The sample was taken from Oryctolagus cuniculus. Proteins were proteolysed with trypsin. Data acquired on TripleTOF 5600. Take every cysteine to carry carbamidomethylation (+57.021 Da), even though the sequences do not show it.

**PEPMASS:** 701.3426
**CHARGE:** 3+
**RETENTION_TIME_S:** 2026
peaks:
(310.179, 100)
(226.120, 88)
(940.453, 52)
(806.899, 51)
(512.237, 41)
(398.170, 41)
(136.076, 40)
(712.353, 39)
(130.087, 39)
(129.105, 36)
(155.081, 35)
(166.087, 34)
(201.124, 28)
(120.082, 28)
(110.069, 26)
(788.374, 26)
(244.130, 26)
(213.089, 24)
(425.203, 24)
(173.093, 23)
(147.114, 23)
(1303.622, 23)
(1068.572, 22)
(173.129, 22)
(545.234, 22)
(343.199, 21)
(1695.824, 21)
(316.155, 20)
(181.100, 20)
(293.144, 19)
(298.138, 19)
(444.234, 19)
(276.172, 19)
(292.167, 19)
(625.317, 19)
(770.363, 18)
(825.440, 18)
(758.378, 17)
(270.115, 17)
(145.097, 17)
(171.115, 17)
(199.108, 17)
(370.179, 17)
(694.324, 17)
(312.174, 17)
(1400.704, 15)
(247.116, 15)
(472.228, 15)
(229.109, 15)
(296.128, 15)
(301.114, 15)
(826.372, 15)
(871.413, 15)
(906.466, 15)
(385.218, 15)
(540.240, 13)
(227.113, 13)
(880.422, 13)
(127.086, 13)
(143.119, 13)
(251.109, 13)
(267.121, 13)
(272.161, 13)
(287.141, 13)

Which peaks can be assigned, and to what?
147.114 = y1 +K, 310.179 = y2 +Y, 425.203 = y3 +D, 512.237 = y4 +S, 625.317 = y5 +L, 712.353 = y6 +S, 825.440 = y7 +I, 940.453 = y8 +D, 1068.572 = y9 +K, 1400.704 = y12 +GQF, 758.378 = y13^2 +D, 806.899 = y14^2 +P, 880.422 = y15^2 +M[Oxidation], 173.093 = b2 +AT, 244.130 = b3 +A, 343.199 = b4 +V, 130.087 = y1-NH3, 292.167 = y2-H2O, 1695.824 = y15-CH4SO, 871.413 = y15-H2O^2, 155.081 = b2-H2O, 226.120 = b3-H2O, 472.228 = b5-H2O, 145.097 = a2, 143.119 = int. AV-CO, 171.115 = int. AV, 173.129 = int. IS-CO, 201.124 = int. IS, 213.089 = int. PD, 272.161 = int. TAV, 276.172 = int. FK, 301.114 = int. DGQ, 398.170 = int. PDGQ, 545.234 = int. PDGQF, 120.082 = imm. F, 136.076 = imm. Y

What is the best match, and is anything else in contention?
1) ATAVM[Oxidation]PDGQFKDISLSDYK: near certain

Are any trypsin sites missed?
1 found, after K11.